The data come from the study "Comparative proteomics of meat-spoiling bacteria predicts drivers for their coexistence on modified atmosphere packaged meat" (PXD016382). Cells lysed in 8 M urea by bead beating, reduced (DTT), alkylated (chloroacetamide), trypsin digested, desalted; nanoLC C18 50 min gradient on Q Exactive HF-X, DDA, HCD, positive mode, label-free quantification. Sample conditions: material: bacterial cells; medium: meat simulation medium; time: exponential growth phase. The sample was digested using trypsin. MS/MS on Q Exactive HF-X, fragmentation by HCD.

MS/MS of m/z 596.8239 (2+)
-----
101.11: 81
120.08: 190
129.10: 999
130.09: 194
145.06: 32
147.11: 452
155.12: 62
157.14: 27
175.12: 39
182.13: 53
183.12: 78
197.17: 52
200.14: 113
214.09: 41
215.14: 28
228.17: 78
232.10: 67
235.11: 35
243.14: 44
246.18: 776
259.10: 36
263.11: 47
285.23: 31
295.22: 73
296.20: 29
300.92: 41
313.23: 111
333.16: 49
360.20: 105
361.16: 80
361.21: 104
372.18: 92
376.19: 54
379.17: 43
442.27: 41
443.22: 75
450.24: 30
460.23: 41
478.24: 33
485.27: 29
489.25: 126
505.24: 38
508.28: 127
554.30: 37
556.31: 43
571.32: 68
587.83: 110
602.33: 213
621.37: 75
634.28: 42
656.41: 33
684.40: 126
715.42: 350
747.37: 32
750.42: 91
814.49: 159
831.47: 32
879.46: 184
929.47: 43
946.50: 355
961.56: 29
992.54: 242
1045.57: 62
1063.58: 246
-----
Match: SGSFVLIEGQR (prob. 0.90)
Chemical formula: C52H85N15O17; Share of listed intensity explained: 21%; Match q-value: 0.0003; Precursor neutral mass: 1191.633 Da; Residues the ladder does not order: S1-G2, G9-Q10
Peak annotations:
m/z 120.08: Imm-F
m/z 145.06: b2
m/z 175.12: y1
m/z 214.09: b3-H2O
m/z 232.10: b3
m/z 360.20: y3
m/z 361.16: b4-H2O
m/z 379.17: b4
m/z 450.24: a5
m/z 460.23: b5-H2O
m/z 478.24: b5
m/z 489.25: y4
m/z 602.33: y5
m/z 715.42: y6
m/z 814.49: y7
m/z 961.56: y8
Likely co-fragmented peptide: KAIEEIFDVK, 2+, precursor 596.34. Ions: y1 147.11, b2 200.14, y2 246.18, b3 313.23, y3 361.21, b4 442.27, y4 508.28, b5 571.32, y5 621.37, b6 684.40, y6 750.42, b7 831.47, y7 879.46, b8 946.50, y8 992.54, b9 1045.57, y9 1063.58